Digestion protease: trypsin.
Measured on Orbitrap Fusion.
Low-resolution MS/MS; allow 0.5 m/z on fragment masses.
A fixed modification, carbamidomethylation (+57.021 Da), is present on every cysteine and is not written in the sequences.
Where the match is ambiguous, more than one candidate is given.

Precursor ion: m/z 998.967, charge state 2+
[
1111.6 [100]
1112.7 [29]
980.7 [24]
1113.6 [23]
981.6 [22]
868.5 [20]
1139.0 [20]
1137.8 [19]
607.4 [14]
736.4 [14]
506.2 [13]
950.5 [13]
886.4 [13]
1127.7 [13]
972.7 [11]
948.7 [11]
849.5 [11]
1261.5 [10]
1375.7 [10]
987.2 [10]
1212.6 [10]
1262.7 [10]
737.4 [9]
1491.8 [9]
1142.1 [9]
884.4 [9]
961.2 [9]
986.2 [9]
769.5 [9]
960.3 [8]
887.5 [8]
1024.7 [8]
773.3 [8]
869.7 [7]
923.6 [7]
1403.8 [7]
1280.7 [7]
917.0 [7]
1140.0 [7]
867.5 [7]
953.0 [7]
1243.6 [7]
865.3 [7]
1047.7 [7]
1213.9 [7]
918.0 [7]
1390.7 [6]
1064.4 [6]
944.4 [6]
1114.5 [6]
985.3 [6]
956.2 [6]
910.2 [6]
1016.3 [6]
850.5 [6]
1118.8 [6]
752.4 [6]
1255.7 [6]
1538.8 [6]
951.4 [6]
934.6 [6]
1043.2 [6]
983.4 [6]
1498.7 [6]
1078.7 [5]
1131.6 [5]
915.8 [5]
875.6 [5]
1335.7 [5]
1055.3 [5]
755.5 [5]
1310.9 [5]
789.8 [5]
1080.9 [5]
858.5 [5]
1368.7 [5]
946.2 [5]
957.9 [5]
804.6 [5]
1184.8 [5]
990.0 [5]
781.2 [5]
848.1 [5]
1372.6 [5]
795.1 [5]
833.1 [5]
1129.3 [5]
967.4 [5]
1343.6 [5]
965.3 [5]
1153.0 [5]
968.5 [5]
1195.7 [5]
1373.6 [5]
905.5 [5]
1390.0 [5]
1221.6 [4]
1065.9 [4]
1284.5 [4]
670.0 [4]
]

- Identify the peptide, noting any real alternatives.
  NDQTYYVYTLETPYAR (prob. 99%)

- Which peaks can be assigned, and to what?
  1113.6 -> y9, 607.4 -> y5, 736.4 -> y6, 506.2 -> y4, 950.5 -> y8, 849.5 -> y7, 1261.5 -> b10, 1375.7 -> y11, 1212.6 -> y10, 1262.7 -> b10 M+1, 1491.8 -> b12, 884.4 -> b7, 1243.6 -> b10-18, 1390.7 -> b11, 1114.5 -> y9 M+1, 850.5 -> y7 M+1, 1538.8 -> y12, 951.4 -> y8 M+1, 1372.6 -> b11-18

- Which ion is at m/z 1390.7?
  The signal at m/z 1390.7 is annotated b11: the first 11 residues (NDQTYYVYTLE), charge 1+.

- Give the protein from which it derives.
  PsbP C-terminal domain-containing protein (KP509_39G037400, A0A8T2Q0H8), residues 229 to 244.

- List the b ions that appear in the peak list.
  b7, b10, b11 and b12.

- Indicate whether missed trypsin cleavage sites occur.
  The peptide contains none.